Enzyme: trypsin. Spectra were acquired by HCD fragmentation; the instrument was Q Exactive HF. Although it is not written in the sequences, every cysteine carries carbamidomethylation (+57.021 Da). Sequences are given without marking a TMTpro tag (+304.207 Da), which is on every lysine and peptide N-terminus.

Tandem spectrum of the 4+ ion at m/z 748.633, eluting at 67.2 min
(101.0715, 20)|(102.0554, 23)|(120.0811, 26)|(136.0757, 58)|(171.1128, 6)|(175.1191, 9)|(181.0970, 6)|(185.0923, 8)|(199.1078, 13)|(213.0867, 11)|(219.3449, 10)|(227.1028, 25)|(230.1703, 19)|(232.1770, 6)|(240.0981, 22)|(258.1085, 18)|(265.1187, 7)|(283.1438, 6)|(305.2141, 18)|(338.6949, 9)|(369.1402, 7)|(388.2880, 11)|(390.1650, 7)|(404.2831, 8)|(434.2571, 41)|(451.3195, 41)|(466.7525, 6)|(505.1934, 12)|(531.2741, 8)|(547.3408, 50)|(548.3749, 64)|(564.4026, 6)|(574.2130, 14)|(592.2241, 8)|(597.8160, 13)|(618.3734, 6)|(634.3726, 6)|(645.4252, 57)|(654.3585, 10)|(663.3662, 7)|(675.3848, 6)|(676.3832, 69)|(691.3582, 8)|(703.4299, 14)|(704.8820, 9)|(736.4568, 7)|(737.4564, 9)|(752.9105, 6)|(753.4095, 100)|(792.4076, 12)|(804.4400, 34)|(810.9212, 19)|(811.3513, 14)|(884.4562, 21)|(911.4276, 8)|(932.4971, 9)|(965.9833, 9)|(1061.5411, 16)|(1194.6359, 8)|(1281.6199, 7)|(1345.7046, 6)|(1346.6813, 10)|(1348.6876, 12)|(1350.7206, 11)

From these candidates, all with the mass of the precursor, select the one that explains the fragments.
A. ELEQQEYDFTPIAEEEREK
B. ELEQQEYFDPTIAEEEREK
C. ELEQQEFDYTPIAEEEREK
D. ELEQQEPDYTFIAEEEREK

The peptide is ELEQQEYFDPTIAEEEREK (B).

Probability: 99%
Peak annotations: 101.0715 imm Q, 102.0554 imm E, 120.0811 imm F, 136.0757 imm Y, 171.1128 int(PT-CO), 181.0970 int(PT-H2O), 185.0923 int(DP-CO), 199.1078 int(PT), 213.0867 int(DP), 240.0981 int(EQ-H2O), 258.1085 int(EQ), 305.2141 whole tag, 434.2571 b1, 451.3195 y1, 547.3408 b2, 597.8160 y7²⁺, 654.3585 y8²⁺, 676.3832 b3, 704.8820 y9²⁺, 736.4568 y3, 753.4095 y10²⁺, 804.4400 b4, 810.9212 y11²⁺, 884.4562 y12²⁺, 932.4971 b5, 965.9833 y13²⁺, 1061.5411 b6, 1194.6359 y7